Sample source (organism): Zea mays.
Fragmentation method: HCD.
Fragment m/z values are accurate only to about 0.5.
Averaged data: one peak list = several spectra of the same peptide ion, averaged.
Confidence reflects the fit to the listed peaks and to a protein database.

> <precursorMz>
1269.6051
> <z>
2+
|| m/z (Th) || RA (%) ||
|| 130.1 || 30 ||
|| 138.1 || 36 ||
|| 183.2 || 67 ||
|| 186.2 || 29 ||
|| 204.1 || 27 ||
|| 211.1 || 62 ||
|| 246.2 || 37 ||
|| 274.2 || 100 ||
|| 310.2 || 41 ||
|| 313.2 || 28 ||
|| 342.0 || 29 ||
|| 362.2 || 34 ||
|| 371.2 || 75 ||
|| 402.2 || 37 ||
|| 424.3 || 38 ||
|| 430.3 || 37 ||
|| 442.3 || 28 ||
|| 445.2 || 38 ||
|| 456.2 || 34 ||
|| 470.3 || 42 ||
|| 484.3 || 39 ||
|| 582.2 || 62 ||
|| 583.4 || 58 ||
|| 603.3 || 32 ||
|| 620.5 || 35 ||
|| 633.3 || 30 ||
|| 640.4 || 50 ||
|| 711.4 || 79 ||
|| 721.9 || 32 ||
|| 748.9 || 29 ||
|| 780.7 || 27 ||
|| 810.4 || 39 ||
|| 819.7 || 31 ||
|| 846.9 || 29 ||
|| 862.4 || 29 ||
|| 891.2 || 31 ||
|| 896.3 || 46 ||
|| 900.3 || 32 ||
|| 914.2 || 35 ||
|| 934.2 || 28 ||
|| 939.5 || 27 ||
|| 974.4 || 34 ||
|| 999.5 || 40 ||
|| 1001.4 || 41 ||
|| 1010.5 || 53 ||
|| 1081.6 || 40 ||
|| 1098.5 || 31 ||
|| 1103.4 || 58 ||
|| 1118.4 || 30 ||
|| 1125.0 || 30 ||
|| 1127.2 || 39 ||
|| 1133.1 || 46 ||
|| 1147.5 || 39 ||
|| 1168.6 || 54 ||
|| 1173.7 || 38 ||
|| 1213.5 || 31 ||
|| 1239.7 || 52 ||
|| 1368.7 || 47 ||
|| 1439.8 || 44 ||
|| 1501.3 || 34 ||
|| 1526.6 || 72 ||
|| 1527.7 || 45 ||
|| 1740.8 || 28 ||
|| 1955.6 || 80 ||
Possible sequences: {"IC(cam)PIVNTDVSAEASAAEVEGYGASK": "99%"}
Mods: carbamidomethylation on C2 | Intensity explained: 38% | Bond coverage: 16 of 24
Annotation:
- 246.2: a2
- 274.2: b2
- 362.2: y4
- 371.2: b3
- 484.3: b4
- 582.2: y6
- 620.5: y13++
- 711.4: y7
- 810.4: y8
- 939.5: y9
- 1010.5: y10
- 1081.6: y11
- 1133.1: y23++
- 1168.6: y12
- 1239.7: y13
- 1368.7: y14
- 1439.8: y15
- 1526.6: y16
- 1527.7: y16 isotope
- 1740.8: y18